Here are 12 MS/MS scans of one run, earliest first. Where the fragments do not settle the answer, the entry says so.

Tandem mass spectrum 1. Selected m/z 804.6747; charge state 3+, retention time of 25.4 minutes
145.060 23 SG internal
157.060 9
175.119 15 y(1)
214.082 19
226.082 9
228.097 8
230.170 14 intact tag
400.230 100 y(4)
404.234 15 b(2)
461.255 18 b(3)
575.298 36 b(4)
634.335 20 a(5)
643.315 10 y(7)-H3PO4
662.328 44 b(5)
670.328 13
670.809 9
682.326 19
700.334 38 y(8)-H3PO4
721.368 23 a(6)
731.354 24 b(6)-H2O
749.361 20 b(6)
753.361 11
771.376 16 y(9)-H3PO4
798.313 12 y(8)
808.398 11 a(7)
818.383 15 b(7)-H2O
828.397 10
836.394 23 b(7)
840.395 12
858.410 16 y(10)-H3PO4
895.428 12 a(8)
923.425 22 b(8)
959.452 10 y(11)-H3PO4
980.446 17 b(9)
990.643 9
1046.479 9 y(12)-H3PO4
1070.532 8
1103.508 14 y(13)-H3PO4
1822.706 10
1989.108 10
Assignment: [+229.1629]-SSGNSSSSGSGSGSTSAGSSS[+79.9663]PGAR
P(correct): 80%
Close rivals: [+229.1629]-SSGNSSSSGSGSGSTSAGSS[+79.9663]SPGAR (10%); [+229.1629]-SSGNSSSSGSGSGSTSAGS[+79.9663]SSPGAR (5%)
From protein: Aspartyl/asparaginyl beta-hydroxylase (ASPH, Q12797)
Species: Homo sapiens

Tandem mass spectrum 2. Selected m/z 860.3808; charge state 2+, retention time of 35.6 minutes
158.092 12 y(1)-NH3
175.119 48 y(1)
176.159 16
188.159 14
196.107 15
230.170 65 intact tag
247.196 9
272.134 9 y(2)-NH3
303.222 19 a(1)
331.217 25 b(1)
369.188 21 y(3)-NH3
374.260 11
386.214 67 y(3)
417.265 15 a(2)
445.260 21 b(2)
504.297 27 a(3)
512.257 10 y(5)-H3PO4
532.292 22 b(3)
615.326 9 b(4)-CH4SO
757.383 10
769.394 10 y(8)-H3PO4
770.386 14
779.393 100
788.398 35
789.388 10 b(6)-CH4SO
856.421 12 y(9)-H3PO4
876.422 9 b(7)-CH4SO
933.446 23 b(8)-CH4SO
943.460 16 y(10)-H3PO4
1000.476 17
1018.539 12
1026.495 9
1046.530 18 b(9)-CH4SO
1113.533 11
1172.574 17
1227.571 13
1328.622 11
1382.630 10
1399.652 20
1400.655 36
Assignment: [+229.1629]-TNSM[+15.9949]SSSGLGS[+79.9663]PNR
P(correct): 95%
Close rivals: none found
Mods: a TMT 6/10/11-plex tag on the N-terminus, oxidation on M4 and phosphorylation on S11
Error: -1.6 ppm
Intensity explained: 55%
Backbone bonds with an ion: 5 of 13
From protein: CCR4-NOT transcription complex subunit 2 (CNOT2, Q9NZN8)
Species: Homo sapiens
Stretches of unproven order: M4-S11, P12-N13

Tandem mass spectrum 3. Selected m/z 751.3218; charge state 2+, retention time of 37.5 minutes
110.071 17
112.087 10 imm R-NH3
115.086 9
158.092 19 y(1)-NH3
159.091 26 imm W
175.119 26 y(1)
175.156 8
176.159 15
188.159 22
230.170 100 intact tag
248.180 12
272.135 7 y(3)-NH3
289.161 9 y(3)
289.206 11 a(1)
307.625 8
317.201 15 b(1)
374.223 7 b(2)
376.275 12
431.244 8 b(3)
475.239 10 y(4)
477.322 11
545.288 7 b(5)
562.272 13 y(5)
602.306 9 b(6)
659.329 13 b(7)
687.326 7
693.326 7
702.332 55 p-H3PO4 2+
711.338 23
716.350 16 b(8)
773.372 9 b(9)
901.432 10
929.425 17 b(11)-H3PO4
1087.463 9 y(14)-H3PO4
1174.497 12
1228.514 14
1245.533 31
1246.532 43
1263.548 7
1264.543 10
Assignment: [+229.1629]-SGGGGGGGGS[+79.9663]SWGGR
P(correct): 85%
Close rivals: [+229.1629]-SGGGGGGGGSS[+79.9663]WGGR (15%)
Mods: a TMT 6/10/11-plex tag on the N-terminus and phosphorylation on S10
Error: -1.3 ppm
Intensity explained: 59%
Backbone bonds with an ion: 12 of 14
From protein: Heterogeneous nuclear ribonucleoprotein A0 (HNRNPA0, Q13151)
Species: Homo sapiens
Stretches of unproven order: none

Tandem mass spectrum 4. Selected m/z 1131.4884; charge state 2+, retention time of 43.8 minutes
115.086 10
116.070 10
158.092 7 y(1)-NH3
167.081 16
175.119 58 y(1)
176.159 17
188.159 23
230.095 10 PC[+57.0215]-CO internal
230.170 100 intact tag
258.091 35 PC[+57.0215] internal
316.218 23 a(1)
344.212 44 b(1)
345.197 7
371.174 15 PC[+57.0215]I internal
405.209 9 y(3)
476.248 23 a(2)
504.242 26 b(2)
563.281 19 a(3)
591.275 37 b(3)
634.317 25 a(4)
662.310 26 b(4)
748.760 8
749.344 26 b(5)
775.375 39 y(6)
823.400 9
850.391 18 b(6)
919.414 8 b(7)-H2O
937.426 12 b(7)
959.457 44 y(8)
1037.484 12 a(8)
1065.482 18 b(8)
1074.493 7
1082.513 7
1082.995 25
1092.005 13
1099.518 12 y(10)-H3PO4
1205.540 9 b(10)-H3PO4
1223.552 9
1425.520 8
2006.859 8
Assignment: [+229.1629]-NC[+57.0215]SASTSQAS[+79.9663]PSPC[+57.0215]ITER
P(correct): 80%
Close rivals: [+229.1629]-NC[+57.0215]SASTSQASPS[+79.9663]PC[+57.0215]ITER (15%)
From protein: Isoform 7 of ADP-ribosylation factor-like protein 6-interacting protein 4 (ARL6IP4, Q66PJ3-7)
Species: Homo sapiens

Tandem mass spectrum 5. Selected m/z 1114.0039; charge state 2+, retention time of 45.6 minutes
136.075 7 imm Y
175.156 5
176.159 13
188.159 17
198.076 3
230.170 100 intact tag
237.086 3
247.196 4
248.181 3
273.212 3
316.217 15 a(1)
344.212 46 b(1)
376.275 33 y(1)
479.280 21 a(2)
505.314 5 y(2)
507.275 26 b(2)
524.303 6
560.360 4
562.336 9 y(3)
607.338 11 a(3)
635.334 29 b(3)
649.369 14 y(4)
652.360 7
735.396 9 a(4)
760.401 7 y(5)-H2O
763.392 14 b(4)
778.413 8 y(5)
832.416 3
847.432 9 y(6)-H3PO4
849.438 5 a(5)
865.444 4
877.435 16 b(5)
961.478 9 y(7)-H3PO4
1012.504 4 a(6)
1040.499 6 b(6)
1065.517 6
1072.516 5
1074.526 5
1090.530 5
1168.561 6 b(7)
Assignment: [+229.1629]-NYQQNYQNS[+79.9663]ESGEK[+229.1629]
P(correct): 99%
Close rivals: none found
Mods: a TMT 6/10/11-plex tag on the N-terminus, phosphorylation on S9 and a TMT 6/10/11-plex tag on K14
Error: -2.9 ppm
Intensity explained: 81%
Backbone bonds with an ion: 12 of 13
From protein: Y-box-binding protein 1 (YBX1, P67809)
Species: Homo sapiens
Stretches of unproven order: N8-S9

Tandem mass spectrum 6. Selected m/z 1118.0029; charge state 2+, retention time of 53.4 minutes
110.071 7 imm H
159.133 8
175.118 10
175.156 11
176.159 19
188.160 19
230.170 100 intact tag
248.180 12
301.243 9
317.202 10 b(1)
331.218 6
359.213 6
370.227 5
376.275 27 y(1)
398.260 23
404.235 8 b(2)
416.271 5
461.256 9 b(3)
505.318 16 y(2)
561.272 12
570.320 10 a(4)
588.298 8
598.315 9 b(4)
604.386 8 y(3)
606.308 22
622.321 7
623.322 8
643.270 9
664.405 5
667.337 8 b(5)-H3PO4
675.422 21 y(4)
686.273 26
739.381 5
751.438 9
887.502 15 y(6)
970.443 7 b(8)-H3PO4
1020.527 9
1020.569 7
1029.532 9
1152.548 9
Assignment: [+229.1629]-SSGHS[+79.9663]SSELS[+79.9663]PDAVEK[+229.1629]
P(correct): 50%
Close rivals: [+229.1629]-SSGHSS[+79.9663]SELS[+79.9663]PDAVEK[+229.1629] (25%); [+229.1629]-SSGHSSS[+79.9663]ELS[+79.9663]PDAVEK[+229.1629] (20%)
From protein: Serine/arginine repetitive matrix protein 2 (SRRM2, Q9UQ35)
Species: Homo sapiens

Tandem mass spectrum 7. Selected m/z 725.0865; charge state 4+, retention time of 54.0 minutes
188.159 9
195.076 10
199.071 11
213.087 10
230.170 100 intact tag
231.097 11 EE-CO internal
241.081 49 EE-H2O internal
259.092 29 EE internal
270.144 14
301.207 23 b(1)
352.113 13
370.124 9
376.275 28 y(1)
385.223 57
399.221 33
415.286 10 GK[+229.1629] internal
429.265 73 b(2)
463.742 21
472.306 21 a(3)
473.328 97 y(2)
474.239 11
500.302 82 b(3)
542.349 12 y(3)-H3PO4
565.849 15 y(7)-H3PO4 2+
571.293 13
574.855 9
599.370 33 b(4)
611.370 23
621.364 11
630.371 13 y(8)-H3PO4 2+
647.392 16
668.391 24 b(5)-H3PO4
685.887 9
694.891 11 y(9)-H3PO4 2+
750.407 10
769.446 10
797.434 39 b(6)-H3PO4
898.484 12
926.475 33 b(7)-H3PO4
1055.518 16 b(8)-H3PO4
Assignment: [+229.1629]-AQAVS[+79.9663]EEEEEEEGK[+229.1629]SSS[+79.9663]PK[+229.1629]
P(correct): 65%
Close rivals: [+229.1629]-AQAVS[+79.9663]EEEEEEEGK[+229.1629]S[+79.9663]SSPK[+229.1629] (30%)
From protein: ATP-dependent RNA helicase DDX24 (DDX24, Q9GZR7)
Species: Homo sapiens

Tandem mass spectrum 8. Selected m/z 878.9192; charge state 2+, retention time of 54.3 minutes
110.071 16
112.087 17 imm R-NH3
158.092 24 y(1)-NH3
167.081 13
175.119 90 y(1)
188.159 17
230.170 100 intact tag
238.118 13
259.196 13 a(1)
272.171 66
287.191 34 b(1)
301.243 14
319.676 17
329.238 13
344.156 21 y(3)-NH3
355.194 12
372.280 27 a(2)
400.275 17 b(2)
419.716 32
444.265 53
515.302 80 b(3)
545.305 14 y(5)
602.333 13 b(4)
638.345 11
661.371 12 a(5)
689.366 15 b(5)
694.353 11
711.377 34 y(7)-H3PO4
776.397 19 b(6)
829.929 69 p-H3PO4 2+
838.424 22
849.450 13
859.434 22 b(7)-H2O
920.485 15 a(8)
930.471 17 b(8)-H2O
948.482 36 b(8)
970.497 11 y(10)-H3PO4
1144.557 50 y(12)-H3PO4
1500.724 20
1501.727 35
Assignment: [+229.1629]-GLDSSSTAPS[+79.9663]ALGER
P(correct): 99%
Close rivals: none found
Mods: a TMT 6/10/11-plex tag on the N-terminus and phosphorylation on S10
Error: -0.3 ppm
Intensity explained: 66%
Backbone bonds with an ion: 9 of 14
From protein: Period circadian protein homolog 1 (PER1, O15534)
Species: Homo sapiens
Stretches of unproven order: T7-A8, P9-S10, A11-E14

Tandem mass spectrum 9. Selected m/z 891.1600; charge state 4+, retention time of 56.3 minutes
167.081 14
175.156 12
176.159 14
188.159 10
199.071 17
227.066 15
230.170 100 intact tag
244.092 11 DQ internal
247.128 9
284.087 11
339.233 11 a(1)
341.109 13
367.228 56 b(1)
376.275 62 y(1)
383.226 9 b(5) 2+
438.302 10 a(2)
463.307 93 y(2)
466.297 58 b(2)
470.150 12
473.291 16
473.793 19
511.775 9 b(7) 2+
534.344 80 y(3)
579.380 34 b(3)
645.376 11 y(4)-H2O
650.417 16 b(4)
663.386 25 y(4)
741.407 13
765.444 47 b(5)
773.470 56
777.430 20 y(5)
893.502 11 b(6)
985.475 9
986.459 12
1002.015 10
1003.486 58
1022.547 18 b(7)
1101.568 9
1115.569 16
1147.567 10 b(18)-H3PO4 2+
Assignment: [+229.1629]-HVIADQEVM[+15.9949]ETNRVES[+79.9663]VEPS[+79.9663]ENEASK[+229.1629]
P(correct): 60%
Close rivals: [+229.1629]-HVIADQEVM[+15.9949]ET[+79.9663]NRVESVEPS[+79.9663]ENEASK[+229.1629] (30%); [+229.1629]-HVIADQEVM[+15.9949]ET[+79.9663]NRVES[+79.9663]VEPSENEASK[+229.1629] (10%)
From protein: Pinin (PNN, Q9H307)
Species: Homo sapiens

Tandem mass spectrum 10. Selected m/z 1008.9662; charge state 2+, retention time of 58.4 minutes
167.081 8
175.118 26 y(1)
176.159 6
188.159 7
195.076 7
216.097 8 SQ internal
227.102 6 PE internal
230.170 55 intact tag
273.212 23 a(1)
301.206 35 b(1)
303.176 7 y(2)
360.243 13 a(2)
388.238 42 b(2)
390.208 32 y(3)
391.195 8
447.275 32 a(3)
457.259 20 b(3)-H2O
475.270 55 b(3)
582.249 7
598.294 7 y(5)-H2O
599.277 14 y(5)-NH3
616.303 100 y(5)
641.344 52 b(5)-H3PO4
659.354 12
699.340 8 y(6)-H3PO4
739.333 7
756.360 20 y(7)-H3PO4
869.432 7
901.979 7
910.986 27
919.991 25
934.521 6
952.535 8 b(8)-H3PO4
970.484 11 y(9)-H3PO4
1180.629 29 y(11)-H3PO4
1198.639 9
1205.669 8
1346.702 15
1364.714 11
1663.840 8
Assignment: [+229.1629]-ASSPS[+79.9663]PLTIGT[+79.9663]PESQR
P(correct): 85%
Close rivals: [+229.1629]-ASS[+79.9663]PSPLTIGT[+79.9663]PESQR (15%)
Mods: a TMT 6/10/11-plex tag on the N-terminus, phosphorylation on S5 and phosphorylation on T11
Error: +0.5 ppm
Intensity explained: 76%
Backbone bonds with an ion: 7 of 15
From protein: mRNA-decapping enzyme 1A (DCP1A, Q9NPI6)
Species: Homo sapiens
Stretches of unproven order: P4-T11, P12-E13

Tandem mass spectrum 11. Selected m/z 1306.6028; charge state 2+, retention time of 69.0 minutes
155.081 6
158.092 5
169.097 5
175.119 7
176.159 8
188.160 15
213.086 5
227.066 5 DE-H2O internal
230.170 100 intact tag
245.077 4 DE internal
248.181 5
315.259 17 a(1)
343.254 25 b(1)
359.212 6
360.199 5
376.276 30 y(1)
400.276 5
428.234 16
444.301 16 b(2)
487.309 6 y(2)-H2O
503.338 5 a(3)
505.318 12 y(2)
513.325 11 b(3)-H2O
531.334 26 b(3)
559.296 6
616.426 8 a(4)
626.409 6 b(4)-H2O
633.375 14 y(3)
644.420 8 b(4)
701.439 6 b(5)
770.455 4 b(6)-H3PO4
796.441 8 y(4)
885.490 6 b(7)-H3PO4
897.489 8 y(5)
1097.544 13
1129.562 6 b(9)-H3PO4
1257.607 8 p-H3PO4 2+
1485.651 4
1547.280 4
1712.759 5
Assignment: [+229.1629]-LTSIGS[+79.9663]DEDEETETYQEK[+229.1629]
P(correct): 98%
Close rivals: none found
Mods: a TMT 6/10/11-plex tag on the N-terminus, phosphorylation on S6 and a TMT 6/10/11-plex tag on K18
Error: +3.0 ppm
Intensity explained: 74%
Backbone bonds with an ion: 10 of 17
From protein: Solute carrier family 12 member 6 (SLC12A6, Q9UHW9)
Species: Homo sapiens
Stretches of unproven order: S6-E13

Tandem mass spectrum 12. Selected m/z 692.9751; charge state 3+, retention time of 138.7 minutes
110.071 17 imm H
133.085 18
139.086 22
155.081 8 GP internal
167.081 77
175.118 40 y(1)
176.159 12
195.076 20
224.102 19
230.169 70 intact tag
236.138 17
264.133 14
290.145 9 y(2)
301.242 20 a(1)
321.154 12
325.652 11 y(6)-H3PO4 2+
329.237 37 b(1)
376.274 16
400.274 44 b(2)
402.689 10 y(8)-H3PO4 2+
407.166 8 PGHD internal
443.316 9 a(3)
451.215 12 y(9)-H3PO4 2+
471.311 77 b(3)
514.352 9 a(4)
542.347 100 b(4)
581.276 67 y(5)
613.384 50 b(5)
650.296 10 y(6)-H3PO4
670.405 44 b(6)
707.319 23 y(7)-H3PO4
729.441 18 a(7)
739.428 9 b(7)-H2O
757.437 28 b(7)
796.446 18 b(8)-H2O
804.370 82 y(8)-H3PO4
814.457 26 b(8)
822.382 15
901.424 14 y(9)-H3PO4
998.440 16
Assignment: [+229.1629]-VAAAAGSGPS[+79.9663]PPGS[+79.9663]PGHDR
P(correct): 99%
Close rivals: none found
Mods: a TMT 6/10/11-plex tag on the N-terminus, phosphorylation on S10 and phosphorylation on S14
Error: +0.2 ppm
Intensity explained: 77%
Backbone bonds with an ion: 11 of 18
From protein: Phosphatidylinositol 4-kinase type 2-alpha (PI4K2A, Q9BTU6)
Species: Homo sapiens
Stretches of unproven order: P9-S14, P15-H17

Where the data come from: Species of origin: Homo sapiens. Four biliary tract cancer cell lines were treated with the LAT1-specific inhibitor JPH203 to examine changes in protein expression and phosphorylation signalling. Treated and control samples of each cell line were labelled with tandem mass tags and analysed as whole proteome and as IMAC-enriched phosphoproteome, each labelled set split into several fractions. Protein digestion was performed with trypsin. Source instrument: Q Exactive.